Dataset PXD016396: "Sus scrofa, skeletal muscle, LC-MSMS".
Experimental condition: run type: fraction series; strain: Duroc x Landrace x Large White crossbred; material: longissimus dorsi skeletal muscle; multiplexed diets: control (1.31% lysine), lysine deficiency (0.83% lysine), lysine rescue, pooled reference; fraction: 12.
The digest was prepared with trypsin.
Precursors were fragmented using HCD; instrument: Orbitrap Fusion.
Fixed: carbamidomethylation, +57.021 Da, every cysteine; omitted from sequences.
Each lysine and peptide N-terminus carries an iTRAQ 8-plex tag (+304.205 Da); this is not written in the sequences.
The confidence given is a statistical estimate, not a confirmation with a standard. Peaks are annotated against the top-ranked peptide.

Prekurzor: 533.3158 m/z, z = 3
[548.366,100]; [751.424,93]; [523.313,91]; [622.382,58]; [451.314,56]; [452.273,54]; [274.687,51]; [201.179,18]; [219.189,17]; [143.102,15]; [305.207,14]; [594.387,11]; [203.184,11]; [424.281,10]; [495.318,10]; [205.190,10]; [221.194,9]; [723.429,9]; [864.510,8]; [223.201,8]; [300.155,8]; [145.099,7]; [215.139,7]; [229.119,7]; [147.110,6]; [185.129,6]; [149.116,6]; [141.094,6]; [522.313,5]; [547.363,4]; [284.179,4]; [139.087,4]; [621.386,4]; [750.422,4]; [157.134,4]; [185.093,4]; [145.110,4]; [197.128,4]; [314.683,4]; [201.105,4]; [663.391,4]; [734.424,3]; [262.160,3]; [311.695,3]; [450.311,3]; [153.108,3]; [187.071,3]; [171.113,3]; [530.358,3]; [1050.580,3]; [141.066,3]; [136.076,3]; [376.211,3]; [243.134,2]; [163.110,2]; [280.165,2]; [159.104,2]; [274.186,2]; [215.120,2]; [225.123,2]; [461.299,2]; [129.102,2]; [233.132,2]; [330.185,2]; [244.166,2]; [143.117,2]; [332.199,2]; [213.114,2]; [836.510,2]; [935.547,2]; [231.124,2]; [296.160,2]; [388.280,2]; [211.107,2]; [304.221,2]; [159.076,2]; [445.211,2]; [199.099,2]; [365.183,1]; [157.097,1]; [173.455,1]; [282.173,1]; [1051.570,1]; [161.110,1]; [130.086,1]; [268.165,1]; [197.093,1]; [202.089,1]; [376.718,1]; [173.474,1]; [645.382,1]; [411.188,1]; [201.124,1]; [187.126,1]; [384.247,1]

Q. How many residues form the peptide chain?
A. 9 residues.

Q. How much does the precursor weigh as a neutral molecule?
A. From (m/z − 1.00728) × 3 we get 1596.926 Da.

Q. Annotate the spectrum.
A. 451.314 = y(1) +K, 548.366 = y(2) +P, 274.687 = y(2)++, 663.391 = y(3) +D, 332.199 = y(3)++, 734.424 = y(4) +A, 452.273 = b(1) +F, 523.313 = b(2) +A, 622.382 = b(3) +V, 751.424 = b(4) +E, 864.510 = b(5) +L, 935.547 = b(6) +A, 1050.580 = b(7) +D, 530.358 = y(2)-H2O, 645.382 = y(3)-H2O, 424.281 = a(1), 495.318 = a(2), 594.387 = a(3), 723.429 = a(4), 836.510 = a(5), 143.117 = internal-AV-CO, 157.134 = internal-LA-CO, 159.076 = internal-AD-CO, 171.113 = internal-AV, 185.129 = internal-LA, 187.071 = internal-AD, 215.139 = internal-EL-CO, 225.123 = internal-EL-H2O, 243.134 = internal-EL, 300.155 = internal-AVE, 305.207 = whole tag

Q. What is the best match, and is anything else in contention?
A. FAVELADPK
ID confidence: 99%

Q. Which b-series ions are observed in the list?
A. b1, b2, b3, b4, b5, b6 and b7.

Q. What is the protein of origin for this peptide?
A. Myosin-binding protein C, slow-type (MYBPC1, A0A4X1T308), residues 347 to 355; the same sequence is also encoded elsewhere (other genes: 11).

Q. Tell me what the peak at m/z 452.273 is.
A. m/z 452.273: b(1), the first residue (F), charge 1+.

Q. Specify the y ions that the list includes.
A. y1, y2, y3 and y4.